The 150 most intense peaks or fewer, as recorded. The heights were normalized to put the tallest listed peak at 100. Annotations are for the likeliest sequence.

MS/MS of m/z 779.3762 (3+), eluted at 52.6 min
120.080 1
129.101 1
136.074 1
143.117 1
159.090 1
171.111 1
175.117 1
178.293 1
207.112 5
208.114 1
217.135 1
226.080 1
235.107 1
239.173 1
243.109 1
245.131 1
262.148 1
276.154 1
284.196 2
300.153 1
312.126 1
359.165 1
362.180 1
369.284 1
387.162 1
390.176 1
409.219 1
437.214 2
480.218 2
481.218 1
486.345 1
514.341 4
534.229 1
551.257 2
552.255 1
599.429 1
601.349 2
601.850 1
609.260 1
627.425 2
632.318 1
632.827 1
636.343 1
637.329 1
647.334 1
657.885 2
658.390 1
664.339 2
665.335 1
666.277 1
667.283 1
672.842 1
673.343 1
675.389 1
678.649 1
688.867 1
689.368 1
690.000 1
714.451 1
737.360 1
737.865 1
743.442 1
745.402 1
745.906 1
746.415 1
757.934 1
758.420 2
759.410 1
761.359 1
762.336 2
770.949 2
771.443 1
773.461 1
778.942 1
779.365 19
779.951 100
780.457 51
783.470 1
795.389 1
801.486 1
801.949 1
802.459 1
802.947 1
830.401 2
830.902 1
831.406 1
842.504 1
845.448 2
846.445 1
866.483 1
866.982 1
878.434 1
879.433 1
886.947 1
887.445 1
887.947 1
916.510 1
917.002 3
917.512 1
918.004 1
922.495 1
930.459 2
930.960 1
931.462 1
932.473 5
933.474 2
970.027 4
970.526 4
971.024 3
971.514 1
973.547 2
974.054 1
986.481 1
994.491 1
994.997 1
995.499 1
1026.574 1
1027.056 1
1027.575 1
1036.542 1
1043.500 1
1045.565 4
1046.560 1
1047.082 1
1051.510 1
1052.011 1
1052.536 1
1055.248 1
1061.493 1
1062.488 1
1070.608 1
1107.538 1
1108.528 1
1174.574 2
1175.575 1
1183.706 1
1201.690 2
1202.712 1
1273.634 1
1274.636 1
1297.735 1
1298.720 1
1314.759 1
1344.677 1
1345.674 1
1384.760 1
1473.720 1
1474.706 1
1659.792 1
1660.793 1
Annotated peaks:
120.08,immonium F
129.10,y1-18
136.07,immonium Y
159.09,immonium W
207.11,a2
208.11,a2 M+1
235.11,b2
276.15,y2
284.20,internal-AVL
300.15,internal-EAV
387.16,internal-WEA
390.18,internal-FNQ
632.32,y5
637.33,y10^2+
672.84,y11^2+
673.34,y11^2+ M+1
737.36,y12^2+
737.87,y12^2+ M+1
795.39,y6
830.40,y13^2+
830.90,y13^2+ M+1
831.41,y13^2+ M+2
878.43,y14-17^2+
886.95,y14^2+
887.45,y14^2+ M+1
887.95,y14^2+ M+2
930.46,y15^2+
930.96,y15^2+ M+1
931.46,y15^2+ M+2
994.49,y16^2+
995.00,y16^2+ M+1
995.50,y16^2+ M+2
1051.51,y17^2+
1052.01,y17^2+ M+1
1061.49,y8
1062.49,y8 M+1
1174.57,y9
1175.58,y9 M+1
1273.63,y10
1274.64,y10 M+1
1344.68,y11
1345.67,y11 M+1
1473.72,y12
1659.79,y13
1660.79,y13 M+1
Peptide call: SFNQSIWEAVLEHYDQIEK, secure, 99%
Mods: none
Chemical formula: C106H154N26O34
Calculated mass: 2335.1121 Da
Precursor error: -2.3 ppm
Share of listed intensity explained: 12%
Cleavages seen: 13 of 18
Observed mass: 2335.107 Da
Stretches of unproven order: S1-F2, E12-H13, D15-I17, E18-K19

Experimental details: The proteins underwent trypsin digestion. The mass spectrometer used was LTQ Orbitrap Elite, with HCD as the fragmentation method.